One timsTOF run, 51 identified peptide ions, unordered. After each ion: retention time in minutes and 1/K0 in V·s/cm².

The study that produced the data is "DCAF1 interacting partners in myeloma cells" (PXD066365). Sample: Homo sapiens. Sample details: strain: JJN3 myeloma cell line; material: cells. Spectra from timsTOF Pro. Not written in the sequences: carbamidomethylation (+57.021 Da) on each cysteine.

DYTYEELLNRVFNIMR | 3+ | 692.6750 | 114.2 min | 0.874
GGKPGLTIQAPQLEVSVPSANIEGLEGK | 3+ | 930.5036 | 95.3 min | 0.999
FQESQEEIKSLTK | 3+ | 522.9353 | 51.1 min | 0.786
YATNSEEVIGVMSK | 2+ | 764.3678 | 66.3 min | 0.988
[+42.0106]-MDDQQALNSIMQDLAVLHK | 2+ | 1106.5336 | 113.4 min | 1.230
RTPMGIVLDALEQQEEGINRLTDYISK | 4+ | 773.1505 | 112.7 min | 0.979
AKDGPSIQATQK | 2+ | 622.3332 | 12.6 min | 0.896
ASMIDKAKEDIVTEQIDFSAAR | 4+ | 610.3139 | 88.4 min | 0.872
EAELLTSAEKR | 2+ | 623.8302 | 39.8 min | 0.932
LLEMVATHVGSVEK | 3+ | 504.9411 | 66.5 min | 0.788
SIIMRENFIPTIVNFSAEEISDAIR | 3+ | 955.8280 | 113.6 min | 1.006
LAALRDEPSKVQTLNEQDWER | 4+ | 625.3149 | 67.7 min | 0.868
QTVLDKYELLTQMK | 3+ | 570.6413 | 85.6 min | 0.855
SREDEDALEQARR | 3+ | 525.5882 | 32.5 min | 0.806
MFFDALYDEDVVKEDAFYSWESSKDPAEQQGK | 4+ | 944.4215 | 105.5 min | 1.016
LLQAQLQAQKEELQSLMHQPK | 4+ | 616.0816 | 85.1 min | 0.878
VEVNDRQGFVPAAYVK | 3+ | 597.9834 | 65.0 min | 0.817
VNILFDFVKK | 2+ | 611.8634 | 87.0 min | 0.933
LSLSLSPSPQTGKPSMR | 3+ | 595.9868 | 63.7 min | 0.801
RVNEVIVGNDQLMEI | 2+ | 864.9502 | 90.5 min | 1.048
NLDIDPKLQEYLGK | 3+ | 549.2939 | 85.3 min | 0.839
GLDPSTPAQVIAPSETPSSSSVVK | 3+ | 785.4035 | 78.1 min | 0.906
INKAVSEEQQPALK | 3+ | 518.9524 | 37.2 min | 0.752
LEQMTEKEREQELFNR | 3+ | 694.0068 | 52.1 min | 0.887
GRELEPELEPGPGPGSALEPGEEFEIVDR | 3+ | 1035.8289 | 94.3 min | 1.034
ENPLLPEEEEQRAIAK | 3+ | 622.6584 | 64.3 min | 0.884
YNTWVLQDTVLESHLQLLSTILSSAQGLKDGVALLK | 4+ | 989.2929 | 118.6 min | 1.195
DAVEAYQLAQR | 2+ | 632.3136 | 57.2 min | 0.897
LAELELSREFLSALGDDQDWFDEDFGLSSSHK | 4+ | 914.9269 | 114.7 min | 1.082
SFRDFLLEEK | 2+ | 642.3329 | 76.1 min | 0.930
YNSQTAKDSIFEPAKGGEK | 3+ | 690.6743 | 43.7 min | 0.904
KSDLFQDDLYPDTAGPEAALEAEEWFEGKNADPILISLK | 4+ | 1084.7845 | 112.3 min | 0.994
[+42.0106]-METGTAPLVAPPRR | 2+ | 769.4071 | 68.0 min | 1.025
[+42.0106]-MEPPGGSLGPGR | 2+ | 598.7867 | 67.0 min | 0.886
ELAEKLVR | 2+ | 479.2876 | 41.4 min | 0.822
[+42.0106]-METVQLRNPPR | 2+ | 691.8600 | 61.7 min | 0.973
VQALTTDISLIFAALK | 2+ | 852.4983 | 116.0 min | 1.098
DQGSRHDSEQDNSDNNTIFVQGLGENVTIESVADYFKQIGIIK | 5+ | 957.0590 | 114.0 min | 1.092
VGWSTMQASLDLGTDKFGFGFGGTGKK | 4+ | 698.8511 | 99.4 min | 0.949
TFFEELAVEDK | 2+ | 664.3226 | 86.6 min | 0.946
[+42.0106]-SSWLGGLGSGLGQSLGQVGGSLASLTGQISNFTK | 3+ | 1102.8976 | 118.9 min | 1.339
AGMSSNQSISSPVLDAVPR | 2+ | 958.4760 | 79.6 min | 1.112
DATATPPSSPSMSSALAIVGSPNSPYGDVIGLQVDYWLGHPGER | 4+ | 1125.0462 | 114.4 min | 1.249
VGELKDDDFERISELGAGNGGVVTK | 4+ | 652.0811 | 80.7 min | 0.897
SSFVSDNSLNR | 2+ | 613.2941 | 47.1 min | 0.887
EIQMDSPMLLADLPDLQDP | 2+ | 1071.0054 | 114.0 min | 1.208
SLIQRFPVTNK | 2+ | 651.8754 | 55.0 min | 0.928
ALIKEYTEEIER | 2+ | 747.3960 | 61.6 min | 1.010
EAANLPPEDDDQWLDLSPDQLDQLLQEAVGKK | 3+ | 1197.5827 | 113.2 min | 1.105
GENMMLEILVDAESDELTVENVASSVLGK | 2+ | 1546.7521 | 119.1 min | 1.503
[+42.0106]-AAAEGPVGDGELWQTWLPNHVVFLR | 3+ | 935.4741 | 113.5 min | 1.067